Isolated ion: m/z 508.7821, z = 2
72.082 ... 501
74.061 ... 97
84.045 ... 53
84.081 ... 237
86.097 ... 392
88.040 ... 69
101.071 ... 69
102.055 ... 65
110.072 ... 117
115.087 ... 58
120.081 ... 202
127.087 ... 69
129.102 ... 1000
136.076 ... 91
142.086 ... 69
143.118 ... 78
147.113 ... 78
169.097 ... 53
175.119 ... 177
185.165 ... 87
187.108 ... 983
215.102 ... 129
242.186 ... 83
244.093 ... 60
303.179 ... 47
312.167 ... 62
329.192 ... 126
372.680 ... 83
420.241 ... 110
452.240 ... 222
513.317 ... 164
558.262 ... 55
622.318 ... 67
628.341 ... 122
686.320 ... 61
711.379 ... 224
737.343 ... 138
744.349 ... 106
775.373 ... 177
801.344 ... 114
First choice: IKM[+15.9949]DALPGR 80% or LKM[+15.9949]DALPGR 15%
Neutral mass: 1015.550 Da
Peak identities for the leading candidate: {"84.081": "imm K-NH3", "86.097": "imm L/I", "88.040": "imm D", "175.119": "y_1+", "242.186": "b_2+", "312.167": "y_3-NH3+", "329.192": "y_3+", "420.241": "y_8-CH4SO++", "452.240": "y_8++", "513.317": "y_5+", "558.262": "b_5-NH3+", "628.341": "y_6+", "711.379": "y_7-CH4SO+", "775.373": "y_7+"}

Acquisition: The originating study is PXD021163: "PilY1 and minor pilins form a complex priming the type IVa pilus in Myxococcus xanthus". In terms of species, the sample is from Myxococcus xanthus DK 1622. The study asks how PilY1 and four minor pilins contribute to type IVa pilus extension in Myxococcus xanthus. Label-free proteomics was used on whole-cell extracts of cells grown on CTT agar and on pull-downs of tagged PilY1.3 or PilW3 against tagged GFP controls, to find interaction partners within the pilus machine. Sample conditions: strain: DK1622 derivative. Digestion enzyme: trypsin. The spectra were recorded on Q Exactive.